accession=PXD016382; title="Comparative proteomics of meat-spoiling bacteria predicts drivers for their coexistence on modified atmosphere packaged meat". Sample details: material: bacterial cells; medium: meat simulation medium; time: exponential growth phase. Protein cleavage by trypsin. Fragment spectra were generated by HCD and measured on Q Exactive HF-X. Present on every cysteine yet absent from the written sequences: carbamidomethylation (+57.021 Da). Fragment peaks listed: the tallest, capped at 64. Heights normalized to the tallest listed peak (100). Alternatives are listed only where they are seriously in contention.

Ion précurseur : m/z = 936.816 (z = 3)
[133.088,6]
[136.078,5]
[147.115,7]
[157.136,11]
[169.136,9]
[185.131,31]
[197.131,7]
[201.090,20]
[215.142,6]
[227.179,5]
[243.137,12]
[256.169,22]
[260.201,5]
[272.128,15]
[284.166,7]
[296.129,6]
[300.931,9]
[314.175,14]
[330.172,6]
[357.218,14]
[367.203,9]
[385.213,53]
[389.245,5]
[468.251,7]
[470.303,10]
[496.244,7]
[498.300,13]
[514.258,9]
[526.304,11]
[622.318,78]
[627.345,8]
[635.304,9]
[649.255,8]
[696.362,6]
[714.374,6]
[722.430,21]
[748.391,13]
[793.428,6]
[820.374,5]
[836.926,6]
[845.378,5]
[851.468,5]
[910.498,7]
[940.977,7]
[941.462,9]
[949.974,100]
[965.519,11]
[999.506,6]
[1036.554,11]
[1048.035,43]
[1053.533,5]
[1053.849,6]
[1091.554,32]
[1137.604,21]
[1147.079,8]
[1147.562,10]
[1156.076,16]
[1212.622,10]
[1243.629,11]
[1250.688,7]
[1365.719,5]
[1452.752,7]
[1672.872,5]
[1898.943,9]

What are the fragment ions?
Imm-Y at 136.078; y1 at 147.115; a2 at 157.136; internal PV-CO at 169.136; b2 at 185.131; internal PV at 197.131; internal AE at 201.090; internal IT at 215.142; internal EI at 243.137; b3 at 256.169; y2 at 260.201; internal AAE at 272.128; internal SPV at 284.166; internal AEI at 314.175; internal IES at 330.172; a4 at 357.218; b4-H2O at 367.203; b4 at 385.213; y3 at 389.245; a5 at 470.303; b5 at 498.300; y4 at 526.304; b6 at 627.345; internal PEGYSD at 649.255; b7-H2O at 696.362; b7 at 714.374; y6 at 722.430; b8-H2O at 793.428; y15++ at 836.926; y7 at 851.468; b9 at 910.498; y17-H2O++ at 940.977; y17-NH3++ at 941.462; y17++ at 949.974; y8 at 965.519; y18++ at 999.506; y9 at 1036.554; y19++ at 1048.035; y20++ at 1091.554; y10 at 1137.604; y21-H2O++ at 1147.079; y21-NH3++ at 1147.562; y21++ at 1156.076; y22++ at 1212.622; y11 at 1250.688; y12 at 1365.719; y13 at 1452.752; y17 at 1898.943

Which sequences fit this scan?
1. LAAEIESPVPEGYSDITANEPVHEIK [99%]

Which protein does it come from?
MurR/RpiR family transcriptional regulator (RAK27_02160, A0AAW9K2C0, Carnobacterium maltaromaticum), residues 73 to 98.

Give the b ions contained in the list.
b2, b3, b4, b5, b6, b7 and b9.

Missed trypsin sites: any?
No missed cleavages.